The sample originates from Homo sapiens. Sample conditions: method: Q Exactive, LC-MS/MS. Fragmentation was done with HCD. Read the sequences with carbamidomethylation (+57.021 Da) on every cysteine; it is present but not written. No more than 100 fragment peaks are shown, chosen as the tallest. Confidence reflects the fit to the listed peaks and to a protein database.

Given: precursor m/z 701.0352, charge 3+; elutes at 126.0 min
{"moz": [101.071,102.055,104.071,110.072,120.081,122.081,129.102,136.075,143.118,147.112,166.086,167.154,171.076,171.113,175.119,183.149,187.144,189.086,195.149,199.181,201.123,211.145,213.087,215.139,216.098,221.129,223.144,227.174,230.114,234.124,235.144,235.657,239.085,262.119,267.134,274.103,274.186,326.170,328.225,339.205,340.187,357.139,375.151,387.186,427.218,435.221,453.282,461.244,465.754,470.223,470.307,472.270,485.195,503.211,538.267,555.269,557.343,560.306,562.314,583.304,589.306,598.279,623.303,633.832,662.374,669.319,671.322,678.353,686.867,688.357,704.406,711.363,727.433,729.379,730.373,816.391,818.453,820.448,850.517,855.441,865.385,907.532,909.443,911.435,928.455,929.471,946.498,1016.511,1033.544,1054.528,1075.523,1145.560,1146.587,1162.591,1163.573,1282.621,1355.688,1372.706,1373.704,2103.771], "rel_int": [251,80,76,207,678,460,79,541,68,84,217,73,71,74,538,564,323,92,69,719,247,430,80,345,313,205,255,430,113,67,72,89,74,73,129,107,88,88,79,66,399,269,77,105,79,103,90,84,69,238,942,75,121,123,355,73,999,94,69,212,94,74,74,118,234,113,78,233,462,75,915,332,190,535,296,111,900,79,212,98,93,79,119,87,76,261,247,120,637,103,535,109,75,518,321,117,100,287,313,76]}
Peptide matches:
1. ILSDATQPLESQNFSPVVR (confident)
Explained intensity: 61%; Backbone bonds with an ion: 11 of 18; Taxon: Homo sapiens; Measured neutral mass: 2100.084 Da
Fragment ions: 101.07 imm. Q | 102.06 imm. E | 120.08 imm. F | 175.12 y1 | 183.15 int PL-CO | 199.18 a2 | 201.12 int LS | 211.15 int PL | 216.10 int SQ | 227.17 b2 | 230.11 int TQ | 234.12 int NF-CO | 235.66 y4^2 | 262.12 int NF | 274.10 int SDA | 274.19 y2 | 339.21 int QPL | 340.19 int PLE | 375.15 int SDAT | 387.19 int LSDA | 427.22 int PLES | 453.28 y4-NH3 | 470.31 y4 | 557.34 y5 | 583.30 b6-H2O | 669.32 int PLESQN | 678.35 y12-NH3^2 | 686.87 y12^2 | 704.41 y6 | 711.36 b7-H2O | 729.38 b7 | 818.45 y7 | 929.47 y8-NH3 | 946.50 y8 | 1016.51 y9-NH3 | 1033.54 y9 | 1145.56 y10-NH3 | 1162.59 y10 | 1355.69 y12-NH3 | 1372.71 y12 | 1373.70 y12 isotope